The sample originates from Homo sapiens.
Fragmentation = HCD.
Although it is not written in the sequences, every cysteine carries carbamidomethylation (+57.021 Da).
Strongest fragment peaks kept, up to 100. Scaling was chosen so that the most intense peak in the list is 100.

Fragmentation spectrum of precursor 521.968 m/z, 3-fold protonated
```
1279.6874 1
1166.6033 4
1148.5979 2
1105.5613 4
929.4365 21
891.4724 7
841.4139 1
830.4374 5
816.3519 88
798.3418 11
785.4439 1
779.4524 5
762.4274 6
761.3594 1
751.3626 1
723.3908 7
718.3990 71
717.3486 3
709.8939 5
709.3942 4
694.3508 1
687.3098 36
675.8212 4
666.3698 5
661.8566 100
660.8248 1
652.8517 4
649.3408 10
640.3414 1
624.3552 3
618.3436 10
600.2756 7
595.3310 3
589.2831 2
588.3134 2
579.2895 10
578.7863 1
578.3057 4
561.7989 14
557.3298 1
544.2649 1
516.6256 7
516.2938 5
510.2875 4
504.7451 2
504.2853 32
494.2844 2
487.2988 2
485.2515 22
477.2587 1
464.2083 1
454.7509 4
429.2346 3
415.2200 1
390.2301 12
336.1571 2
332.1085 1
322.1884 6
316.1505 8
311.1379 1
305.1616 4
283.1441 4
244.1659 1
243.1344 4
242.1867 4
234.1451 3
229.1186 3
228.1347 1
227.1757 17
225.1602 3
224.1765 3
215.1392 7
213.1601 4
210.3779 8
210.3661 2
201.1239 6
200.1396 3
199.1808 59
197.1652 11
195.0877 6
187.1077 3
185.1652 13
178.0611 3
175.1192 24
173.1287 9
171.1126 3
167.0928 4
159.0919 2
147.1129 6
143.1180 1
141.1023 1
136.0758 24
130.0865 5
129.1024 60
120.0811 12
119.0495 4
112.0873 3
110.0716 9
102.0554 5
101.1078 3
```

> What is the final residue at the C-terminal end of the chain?
The residue is arginine (R).

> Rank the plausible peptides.
KLSLDVEIATYRR - high, 99%

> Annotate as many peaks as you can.
m/z 175.1192: y(1)
m/z 494.2844: y(3)
m/z 595.3310: y(4)
m/z 666.3698: y(5)
m/z 779.4524: y(6)
m/z 390.2301: y(6)++
m/z 454.7509: y(7)++
m/z 504.2853: y(8)++
m/z 561.7989: y(9)++
m/z 618.3436: y(10)++
m/z 661.8566: y(11)++
m/z 718.3990: y(12)++
m/z 242.1867: b(2)
m/z 557.3298: b(5)
m/z 785.4439: b(7)
m/z 477.2587: y(3)-NH3
m/z 578.3057: y(4)-NH3
m/z 649.3408: y(5)-NH3
m/z 762.4274: y(6)-NH3
m/z 891.4724: y(7)-NH3
m/z 1105.5613: y(9)-NH3
m/z 652.8517: y(11)-H2O++
m/z 709.3942: y(12)-H2O++
m/z 224.1765: b(2)-H2O
m/z 225.1602: b(2)-NH3
m/z 101.1078: a(1)
m/z 516.2938: precursor-NH3+++
m/z 316.1505: internal-SLD
m/z 336.1571: internal-ATY
m/z 415.2200: internal-SLDV
m/z 429.2346: internal-LSLD
m/z 102.0554: imm. E
m/z 112.0873: imm. R-NH3
m/z 136.0758: imm. Y
m/z 516.6256: precursor-NH3+++ isotope
m/z 709.8939: y(12)-H2O++ isotope

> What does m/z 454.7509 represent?
The peak at m/z 454.7509 belongs to y(7)++, i.e. the last 7 residues (EIATYRR), charge 2+.